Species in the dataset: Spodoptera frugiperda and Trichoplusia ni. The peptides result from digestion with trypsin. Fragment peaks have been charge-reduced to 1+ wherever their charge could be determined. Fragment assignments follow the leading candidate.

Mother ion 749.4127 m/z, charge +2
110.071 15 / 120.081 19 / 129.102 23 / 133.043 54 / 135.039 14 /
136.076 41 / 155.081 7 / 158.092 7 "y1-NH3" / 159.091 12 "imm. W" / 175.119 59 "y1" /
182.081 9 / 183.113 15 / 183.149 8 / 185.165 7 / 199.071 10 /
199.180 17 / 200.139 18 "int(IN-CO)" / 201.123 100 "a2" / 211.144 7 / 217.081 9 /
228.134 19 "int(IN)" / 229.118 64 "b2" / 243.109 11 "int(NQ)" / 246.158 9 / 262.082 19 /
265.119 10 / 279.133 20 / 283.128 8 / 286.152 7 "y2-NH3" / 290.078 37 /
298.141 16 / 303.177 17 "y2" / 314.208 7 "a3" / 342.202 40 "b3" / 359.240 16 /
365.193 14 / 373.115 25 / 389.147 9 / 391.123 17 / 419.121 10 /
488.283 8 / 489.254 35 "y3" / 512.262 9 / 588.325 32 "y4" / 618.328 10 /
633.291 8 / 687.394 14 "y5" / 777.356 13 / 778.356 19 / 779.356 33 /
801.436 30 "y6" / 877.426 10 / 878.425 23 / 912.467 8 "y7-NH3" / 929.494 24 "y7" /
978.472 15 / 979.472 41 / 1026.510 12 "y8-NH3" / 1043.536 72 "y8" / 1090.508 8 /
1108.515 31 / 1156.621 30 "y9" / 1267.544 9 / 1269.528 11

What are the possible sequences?
IDIINQNVVWQR, secure, 99%

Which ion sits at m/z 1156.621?
m/z 1156.621: y9, the last 9 residues (INQNVVWQR), charge 1+.

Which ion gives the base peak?
The identity of the m/z 201.123 peak is a2: the first 2 residues (ID), charge 1+, minus CO.

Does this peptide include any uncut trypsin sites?
There are none.